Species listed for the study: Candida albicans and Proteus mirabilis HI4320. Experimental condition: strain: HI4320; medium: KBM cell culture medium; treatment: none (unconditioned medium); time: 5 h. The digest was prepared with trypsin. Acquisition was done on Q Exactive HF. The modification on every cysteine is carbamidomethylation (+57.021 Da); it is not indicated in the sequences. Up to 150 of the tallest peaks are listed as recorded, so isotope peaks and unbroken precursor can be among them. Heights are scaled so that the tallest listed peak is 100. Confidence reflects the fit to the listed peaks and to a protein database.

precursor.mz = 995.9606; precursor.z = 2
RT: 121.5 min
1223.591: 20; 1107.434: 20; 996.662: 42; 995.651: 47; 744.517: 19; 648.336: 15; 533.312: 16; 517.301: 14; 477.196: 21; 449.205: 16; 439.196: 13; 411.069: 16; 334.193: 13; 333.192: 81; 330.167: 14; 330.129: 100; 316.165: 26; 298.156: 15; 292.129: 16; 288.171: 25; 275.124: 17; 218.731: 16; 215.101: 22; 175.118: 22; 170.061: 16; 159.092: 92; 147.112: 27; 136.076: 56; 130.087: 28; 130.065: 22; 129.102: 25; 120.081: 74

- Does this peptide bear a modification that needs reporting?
  No reportable modification.

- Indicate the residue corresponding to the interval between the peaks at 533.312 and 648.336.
  gap=115.024; residue=aspartate (D); residue mass=115.027

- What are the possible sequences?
  VDDFYQAMHHVDSIWK - high, 99%

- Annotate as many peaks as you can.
  120.081 (F immonium), 129.102 (y1-H2O), 130.087 (y1-NH3), 136.076 (Y immonium), 147.112 (y1), 159.092 (W immonium), 215.101 (b2), 275.124 (HH internal), 292.129 (YQ internal), 316.165 (y2-NH3), 330.129 (b3), 333.192 (y2), 334.193 (y2 M+1), 439.196 (FYQ internal), 449.205 (a4), 477.196 (b4), 533.312 (y4), 648.336 (y5), 1107.434 (b9), 1223.591 (y10)

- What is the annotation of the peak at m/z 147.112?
  For m/z 147.112, the assignment is y1: the last residue (K), charge 1+.

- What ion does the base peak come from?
  That's b3 at m/z 330.129, in other words the first 3 residues (VDD), charge 1+.

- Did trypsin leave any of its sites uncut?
  The peptide contains none.